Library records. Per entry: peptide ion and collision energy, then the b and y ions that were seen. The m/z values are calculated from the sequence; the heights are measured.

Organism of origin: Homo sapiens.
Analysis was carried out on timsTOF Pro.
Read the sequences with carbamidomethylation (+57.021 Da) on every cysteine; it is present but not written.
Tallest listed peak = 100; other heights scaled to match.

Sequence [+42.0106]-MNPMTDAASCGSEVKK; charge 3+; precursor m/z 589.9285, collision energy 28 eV
385.154  100 [b3]
516.195  14 [b4]
732.269  51 [b6]
803.306  55 [b7]
811.336  62 [b15^2]
965.472  45 [y9]
1036.509  29 [y10]

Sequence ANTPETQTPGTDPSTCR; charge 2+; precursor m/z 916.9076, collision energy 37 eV
620.282  100 [y5]
735.309  27 [y6]
836.357  14 [y7]
843.384  49 [b8]
990.431  39 [y9]
1219.537  5 [y11]

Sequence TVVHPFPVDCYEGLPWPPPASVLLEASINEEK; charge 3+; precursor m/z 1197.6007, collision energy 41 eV
807.885  41 [b14^2]
847.454  100 [y16^2]
1130.548  31 [b20^2]
1331.705  14 [y12]
1402.742  28 [y13]

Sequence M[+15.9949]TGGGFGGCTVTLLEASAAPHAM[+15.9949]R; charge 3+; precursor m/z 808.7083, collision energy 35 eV
249.090  92 [b2]
265.629  100 [y4^2]
363.133  81 [b4]
420.155  55 [b5]
627.303  97 [y5]
641.832  83 [y12^2]
692.356  47 [y13^2]
698.340  55 [y6]
769.377  30 [y7]
792.414  48 [y15^2]
841.297  23 [b9]
856.409  6 [y8]
900.940  35 [y17^2]
927.447  45 [y9]
929.451  79 [y18^2]
1002.985  80 [y19^2]
1031.496  61 [y20^2]
1056.489  55 [y10]
1169.573  51 [y11]
1255.545  54 [b13]

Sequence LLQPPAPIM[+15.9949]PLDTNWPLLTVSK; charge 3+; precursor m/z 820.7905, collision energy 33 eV
227.175  35 [b2]
234.145  100 [y2]
355.234  26 [b3]
379.245  60 [y7^2]
434.261  69 [y4]
452.287  48 [b4]
472.284  29 [y8^2]
547.345  25 [y5]
620.377  51 [b6]
717.429  24 [b7]
742.411  58 [y13^2]
757.482  65 [y7]
920.997  42 [y16^2]
943.561  13 [y8]
977.549  48 [b9]
1053.569  33 [y19^2]
1057.604  33 [y9]
1158.652  28 [y10]
1187.686  22 [b11]
1273.679  44 [y11]
1386.763  33 [y12]
1483.816  14 [y13]
1517.803  32 [b14]

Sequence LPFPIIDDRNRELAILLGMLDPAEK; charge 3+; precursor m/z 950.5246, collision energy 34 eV
444.245  100 [y4]
559.272  9 [y5]
672.356  59 [y6]
1027.557  63 [y18^2]
1146.151  45 [b20^2]
1203.664  58 [b21^2]

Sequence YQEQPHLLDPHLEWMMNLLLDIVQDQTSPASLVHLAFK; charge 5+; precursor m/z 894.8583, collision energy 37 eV
365.218  26 [y3]
421.172  43 [b3]
478.302  38 [y4]
541.821  100 [y10^2]
549.230  41 [b4]
562.772  47 [b9^2]
585.338  63 [y11^2]
615.361  27 [y5]
699.891  28 [y13^2]
714.430  38 [y6]
757.404  82 [y14^2]
783.342  20 [b6]
800.891  31 [b13^2]
821.433  78 [y15^2]
827.514  23 [y7]
870.968  80 [y16^2]
893.931  43 [b14^2]
896.426  23 [b7]
914.546  41 [y8]
927.510  54 [y17^2]
959.451  68 [b15^2]
985.023  50 [y18^2]
1009.510  8 [b8]
1024.972  37 [b16^2]
1041.565  41 [y19^2]
1081.993  37 [b17^2]
1082.636  43 [y10]
1124.537  32 [b9]
1138.535  36 [b18^2]
1195.077  24 [b19^2]
1211.671  23 [y22^2]
1309.133  33 [b21^2]

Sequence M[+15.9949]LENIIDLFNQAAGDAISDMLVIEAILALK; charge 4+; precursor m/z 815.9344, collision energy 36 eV
504.212  45 [b4]
628.439  42 [y6]
730.380  50 [b6]
757.482  40 [y7]
845.407  38 [b7]
870.566  100 [y8]
958.491  40 [b8]
969.634  14 [y9]
1082.718  12 [y10]

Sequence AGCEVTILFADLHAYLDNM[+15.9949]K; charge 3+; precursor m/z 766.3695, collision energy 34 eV
289.096  97 [b3]
408.191  52 [y3]
418.139  32 [b4]
504.234  92 [y8^2]
517.208  71 [b5]
523.218  30 [y4]
618.255  64 [b6]
618.290  31 [y10^2]
653.808  100 [y11^2]
714.353  35 [b13^2]
727.343  38 [y12^2]
731.339  38 [b7]
783.885  68 [y13^2]
799.365  87 [y6]
840.427  56 [y14^2]
844.423  34 [b8]
870.403  64 [y7]
890.951  76 [y15^2]
940.485  66 [y16^2]
1002.480  69 [b18^2]
1005.006  30 [y17^2]
1007.461  51 [y8]
1113.532  43 [y19^2]
1120.546  11 [y9]
1235.573  33 [y10]
1306.610  29 [y11]
1453.678  20 [y12]

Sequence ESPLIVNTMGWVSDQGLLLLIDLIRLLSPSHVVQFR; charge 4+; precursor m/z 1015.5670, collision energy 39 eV
427.219  53 [b4]
450.246  66 [y3]
485.267  100 [y8^2]
540.303  80 [b5]
639.371  85 [b6]
753.414  74 [b7]
854.462  75 [b8]
1173.225  27 [y20^2]
1228.603  85 [b11]

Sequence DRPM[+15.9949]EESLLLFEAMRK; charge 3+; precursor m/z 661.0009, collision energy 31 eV
391.205  81 [y6^2]
431.174  33 [b7^2]
447.747  62 [y7^2]
504.289  69 [y8^2]
505.292  59 [y4]
544.258  92 [b9^2]
604.347  45 [y10^2]
634.334  100 [y5]
674.334  65 [b11^2]
781.403  33 [y6]
861.341  42 [b7]
894.487  42 [y7]
974.425  59 [b8]
1007.571  21 [y8]
1087.509  71 [b9]
1200.593  14 [b10]